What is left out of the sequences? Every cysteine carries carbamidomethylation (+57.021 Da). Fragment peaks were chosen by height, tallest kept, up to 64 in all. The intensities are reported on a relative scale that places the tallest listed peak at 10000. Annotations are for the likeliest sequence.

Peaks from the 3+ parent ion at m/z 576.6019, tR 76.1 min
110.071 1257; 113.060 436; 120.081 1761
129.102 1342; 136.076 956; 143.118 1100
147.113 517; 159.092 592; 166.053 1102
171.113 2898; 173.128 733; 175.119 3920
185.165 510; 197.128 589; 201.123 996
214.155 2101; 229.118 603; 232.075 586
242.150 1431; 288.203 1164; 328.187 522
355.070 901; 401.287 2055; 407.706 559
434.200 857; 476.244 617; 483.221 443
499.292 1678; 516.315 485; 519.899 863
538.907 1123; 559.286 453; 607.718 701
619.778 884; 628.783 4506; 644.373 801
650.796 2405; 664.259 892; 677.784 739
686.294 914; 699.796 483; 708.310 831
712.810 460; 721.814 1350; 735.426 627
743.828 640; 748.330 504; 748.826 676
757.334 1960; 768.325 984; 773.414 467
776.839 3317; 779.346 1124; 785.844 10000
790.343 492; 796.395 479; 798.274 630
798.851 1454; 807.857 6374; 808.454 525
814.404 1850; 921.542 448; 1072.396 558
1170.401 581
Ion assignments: y(1) +R 175.119 | y(2) +L 288.203 | y(3) +I 401.287 | y(4) +D 516.315 | y(5) +Q 644.373 | y(6) +E 773.414 | y(11)²⁺ 708.310 | y(12)²⁺ +A 743.828 | y(13)²⁺ +A 779.346 | y(13)³⁺ 519.899 | y(14)²⁺ +G 807.857 | y(14)³⁺ 538.907 | b(2) +IG 171.113 | b(3) +A 242.150 | y(4)-NH3 499.292 | y(11)-NH3²⁺ 699.796 | y(14)-H2O²⁺ 798.851 | a(2) 143.118 | a(3) 214.155 | Y immonium 136.076
Possible sequences: {"IGAADYQPTEQDILR with a calcium ion in place of two protons (+37.947 Da) (unlocalised)": "90%"}

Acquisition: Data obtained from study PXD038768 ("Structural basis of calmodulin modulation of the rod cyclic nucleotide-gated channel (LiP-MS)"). The specimen is from Bos taurus. Experimental condition: material: rod outer segment membranes. The proteins underwent trypsin digestion. The spectra come from Orbitrap Exploris 480, and fragmentation was by HCD.